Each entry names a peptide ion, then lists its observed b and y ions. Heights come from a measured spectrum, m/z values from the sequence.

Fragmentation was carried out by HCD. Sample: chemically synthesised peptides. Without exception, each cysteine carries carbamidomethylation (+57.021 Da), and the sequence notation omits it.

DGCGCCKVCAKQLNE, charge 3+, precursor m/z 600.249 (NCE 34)
```text
148.060 (1.000) (y1),
173.056 (0.540) (b2),
262.103 (0.460) (y2),
333.086 (0.620) (b3),
375.187 (0.090) (y3),
390.108 (0.090) (b4),
419.636 (0.050) (b7++),
503.246 (0.100) (y4),
545.290 (0.060) (y9++),
550.138 (0.090) (b5),
625.305 (0.150) (y10++),
631.341 (0.180) (y5),
648.751 (0.030) (b11++),
702.378 (0.180) (y6),
705.320 (0.140) (y11++),
710.169 (0.070) (b6),
712.781 (0.150) (b12++),
733.831 (0.540) (y12++),
769.323 (0.130) (b13++),
813.846 (0.080) (y13++),
826.344 (0.040) (b14++),
838.264 (0.080) (b7),
862.409 (0.230) (y7),
937.332 (0.120) (b8),
961.477 (0.080) (y8),
1089.572 (0.030) (y9),
1097.363 (0.020) (b9),
1168.400 (0.050) (b10)
```

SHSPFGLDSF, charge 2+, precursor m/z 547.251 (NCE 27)
```text
166.086 (1.000) (y1),
225.098 (0.210) (b2),
253.118 (0.820) (y2),
307.140 (0.010) (b6++),
312.130 (0.270) (b3),
363.682 (0.130) (b7++),
368.145 (0.140) (y3),
421.196 (0.120) (b8++),
464.712 (0.160) (b9++),
481.229 (0.020) (y4),
538.251 (0.250) (y5),
556.251 (0.280) (b5),
613.273 (0.370) (b6),
726.357 (0.580) (b7),
782.372 (0.020) (y7),
841.384 (0.650) (b8),
869.404 (0.020) (y8),
928.416 (0.380) (b9)
```

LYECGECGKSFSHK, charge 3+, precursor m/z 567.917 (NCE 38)
```text
147.113 (0.560) (y1),
277.155 (0.680) (b2),
284.172 (0.700) (y2),
371.204 (0.530) (y3),
406.197 (0.080) (b3),
475.729 (0.390) (y8++),
518.272 (0.280) (y4),
540.251 (0.100) (y9++),
568.761 (0.520) (y10++),
605.304 (1.000) (y5),
648.777 (0.980) (y11++),
713.298 (0.410) (y12++),
733.399 (0.180) (y6),
790.421 (0.730) (y7),
794.830 (0.220) (y13++),
950.451 (0.790) (y8),
1079.494 (0.160) (y9),
1136.515 (0.690) (y10),
1296.546 (0.200) (y11),
1425.589 (0.030) (y12)
```

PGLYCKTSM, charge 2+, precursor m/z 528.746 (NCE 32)
```text
150.058 (0.300) (y1),
155.081 (1.000) (b2),
237.090 (0.340) (y2),
268.166 (0.500) (b3),
338.138 (0.050) (y3),
410.705 (0.060) (b7++),
431.229 (0.130) (b4),
454.221 (0.070) (b8++),
466.233 (0.280) (y4),
591.260 (0.140) (b5),
626.264 (0.380) (y5),
719.354 (0.160) (b6),
789.327 (0.380) (y6),
820.402 (0.050) (b7),
902.411 (0.090) (y7),
907.434 (0.030) (b8),
959.432 (0.370) (y8)
```

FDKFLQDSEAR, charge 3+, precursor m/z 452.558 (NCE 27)
```text
175.119 (0.100) (y1),
231.619 (0.040) (y4++),
246.156 (0.400) (y2),
263.103 (0.100) (b2),
326.179 (0.020) (b5++),
353.162 (0.040) (y6++),
375.199 (0.250) (y3),
390.208 (0.040) (b6++),
391.198 (0.180) (b3),
447.721 (0.030) (b7++),
462.231 (0.580) (y4),
538.266 (0.230) (b4),
547.285 (0.300) (y9++),
577.258 (1.000) (y5),
604.799 (0.520) (y10++),
651.350 (0.180) (b5),
705.316 (0.250) (y6),
779.409 (0.020) (b6),
818.400 (0.170) (y7),
894.436 (0.030) (b7),
965.469 (0.180) (y8)
```